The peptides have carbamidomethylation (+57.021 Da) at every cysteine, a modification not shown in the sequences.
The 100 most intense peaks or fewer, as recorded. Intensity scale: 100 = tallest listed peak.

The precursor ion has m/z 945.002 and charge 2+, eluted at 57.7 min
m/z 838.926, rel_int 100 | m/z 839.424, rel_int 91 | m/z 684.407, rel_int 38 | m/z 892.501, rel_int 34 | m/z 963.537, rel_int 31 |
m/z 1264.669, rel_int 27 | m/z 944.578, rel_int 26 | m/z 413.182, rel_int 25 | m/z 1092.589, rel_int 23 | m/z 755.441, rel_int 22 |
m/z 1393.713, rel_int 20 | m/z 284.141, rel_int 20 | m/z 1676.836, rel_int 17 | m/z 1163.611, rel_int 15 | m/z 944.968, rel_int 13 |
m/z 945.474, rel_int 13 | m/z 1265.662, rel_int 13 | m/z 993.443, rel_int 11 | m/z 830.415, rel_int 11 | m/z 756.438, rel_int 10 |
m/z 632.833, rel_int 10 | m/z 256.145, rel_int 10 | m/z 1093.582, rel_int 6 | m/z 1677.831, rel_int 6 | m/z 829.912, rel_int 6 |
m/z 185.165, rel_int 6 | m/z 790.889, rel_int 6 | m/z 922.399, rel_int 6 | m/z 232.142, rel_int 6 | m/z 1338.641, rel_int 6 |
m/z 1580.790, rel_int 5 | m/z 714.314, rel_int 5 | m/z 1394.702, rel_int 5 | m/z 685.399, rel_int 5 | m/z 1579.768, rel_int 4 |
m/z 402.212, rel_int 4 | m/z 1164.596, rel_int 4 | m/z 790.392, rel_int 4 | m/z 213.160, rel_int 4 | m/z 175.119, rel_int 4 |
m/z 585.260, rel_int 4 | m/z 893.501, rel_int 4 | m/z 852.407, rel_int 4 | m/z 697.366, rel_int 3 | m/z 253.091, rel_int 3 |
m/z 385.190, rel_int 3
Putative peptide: IVPWETAEAHAPELIGR [confident]
Formula: C86H133N23O25
Intensity explained: 83%
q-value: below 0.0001
Protein match: 5'-nucleotidase SurE (surE, Q57DM1)
Residues: 135-151
Organism: Brucella abortus
Measured neutral mass: 1887.989 Da
Order not shown by the fragments: I1-V2, P12-I15
Fragment matches:
ion	m/z
y1	175.119
y2	232.142
y6	684.407
y7	755.441
y8	892.501
y9	963.537
y10	1092.589
y11	1163.611
y12	1264.669
y12^2	632.833
y13	1393.713
y13^2	697.366
y14	1579.768
y14^2	790.392
y15	1676.836
y15^2	838.926
b2	213.160
y15-H2O^2	829.912
y15-NH3^2	830.415
a2	185.165
internal PW-CO	256.145
internal PW	284.141
internal PWE	413.182
internal PWETAE	714.314
y7 M+1	756.438
y14^2 M+1	790.889
y15^2 M+1	839.424
y8 M+1	893.501
y12 M+1	1265.662
y15 M+1	1677.831

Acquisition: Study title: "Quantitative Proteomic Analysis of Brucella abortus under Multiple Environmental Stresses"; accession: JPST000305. The sample was obtained from Brucella abortus. The peptides result from digestion with trypsin. Spectrometer: Q Exactive.